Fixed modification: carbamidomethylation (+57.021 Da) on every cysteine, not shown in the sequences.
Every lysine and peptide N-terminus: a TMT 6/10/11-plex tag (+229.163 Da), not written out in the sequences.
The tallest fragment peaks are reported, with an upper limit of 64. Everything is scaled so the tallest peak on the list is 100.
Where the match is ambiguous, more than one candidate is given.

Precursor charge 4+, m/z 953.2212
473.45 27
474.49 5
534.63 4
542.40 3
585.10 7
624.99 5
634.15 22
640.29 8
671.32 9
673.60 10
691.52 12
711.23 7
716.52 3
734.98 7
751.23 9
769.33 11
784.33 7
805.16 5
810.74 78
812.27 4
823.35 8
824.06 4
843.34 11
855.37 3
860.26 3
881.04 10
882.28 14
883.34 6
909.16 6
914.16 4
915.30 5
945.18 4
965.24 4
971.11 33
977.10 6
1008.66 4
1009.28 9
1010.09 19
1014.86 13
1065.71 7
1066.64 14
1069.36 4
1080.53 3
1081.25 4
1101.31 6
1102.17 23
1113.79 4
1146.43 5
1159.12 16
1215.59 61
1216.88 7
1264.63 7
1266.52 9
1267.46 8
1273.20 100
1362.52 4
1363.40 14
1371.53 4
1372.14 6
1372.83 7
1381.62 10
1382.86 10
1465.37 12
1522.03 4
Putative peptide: ENIEKDEDDVDQELANIDPTWIES(ph)PK
P(correct): 99%
Formula: C154[13C]12H261N35[15N]3O61P | Calculated mass: 3808.8541 Da | Matched intensity: 33% | From protein: SRSF protein kinase 2 (SRPK2, P78362) | Location: 357-382 | Residues whose order the peaks leave open: E1-D8, D9-V10, Q12-E13, L14-I17, P19-W21, S24-K26
Fragment ions: 473.45 y_2+ or b_2+, 542.40 y_3-H3PO4+, 634.15 y_8++, 640.29 y_3+, 671.32 y_4-H3PO4+, 691.52 y_9++, 716.52 b_8++, 751.23 y_4-H2O+, 769.33 y_4+, 784.33 y_5-H3PO4+, 823.35 b_10++, 881.04 b_11++, 882.28 y_5+, 883.34 y_5+ isotope, 1009.28 b_13++, 1215.59 b_17++, 1266.52 y_8+, 1267.46 y_8+ isotope, 1381.62 y_9+

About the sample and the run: This one is from Homo sapiens. Cleavage enzyme: trypsin. Mass spectrometer Orbitrap Fusion Lumos, fragmentation CID. Fragment tolerance: 0.5 m/z.